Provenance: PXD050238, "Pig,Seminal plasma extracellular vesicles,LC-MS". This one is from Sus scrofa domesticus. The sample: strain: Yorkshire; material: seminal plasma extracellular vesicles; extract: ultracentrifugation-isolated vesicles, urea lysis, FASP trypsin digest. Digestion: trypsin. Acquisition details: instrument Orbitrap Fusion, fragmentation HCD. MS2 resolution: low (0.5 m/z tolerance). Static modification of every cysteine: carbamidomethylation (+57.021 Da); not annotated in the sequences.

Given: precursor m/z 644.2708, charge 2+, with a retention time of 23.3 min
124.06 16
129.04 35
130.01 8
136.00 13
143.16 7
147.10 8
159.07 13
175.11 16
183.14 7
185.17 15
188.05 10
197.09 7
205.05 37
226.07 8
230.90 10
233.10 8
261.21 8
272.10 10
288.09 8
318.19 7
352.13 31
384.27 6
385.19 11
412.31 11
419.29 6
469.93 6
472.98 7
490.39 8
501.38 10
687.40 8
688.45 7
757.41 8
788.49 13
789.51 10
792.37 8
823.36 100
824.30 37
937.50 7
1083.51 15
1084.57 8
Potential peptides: {"GM(+15.99)FLPSCSGCR": 0.90}
PTMs: oxidation on M2 | Precursor error: +5.0 ppm | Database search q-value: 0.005 | Source protein: Solute carrier family 11 (Proton-coupled divalent metal ion transporter), member 2 (SLC11A2, A0A0B8S011) | Taxon: Sus scrofa | Order taken from the database: G1-M2, P5-C10
Interpreted peaks:
124.06 16 n/a
129.04 35 n/a
130.01 8 n/a
136.00 13 n/a
143.16 7 n/a
147.10 8 n/a
159.07 13 n/a
175.11 16 y1
183.14 7 n/a
185.17 15 n/a
188.05 10 n/a
197.09 7 n/a
205.05 37 b2
226.07 8 n/a
230.90 10 n/a
233.10 8 n/a
261.21 8 n/a
272.10 10 n/a
288.09 8 n/a
318.19 7 y2-NH3
352.13 31 b3
384.27 6 n/a
385.19 11 n/a
412.31 11 y7(2+)
419.29 6 n/a
469.93 6 n/a
472.98 7 n/a
490.39 8 n/a
501.38 10 n/a
687.40 8 n/a
688.45 7 n/a
757.41 8 n/a
788.49 13 n/a
789.51 10 n/a
792.37 8 b7-NH3
823.36 100 y7
824.30 37 y7+i
937.50 7 n/a
1083.51 15 y9
1084.57 8 y9+i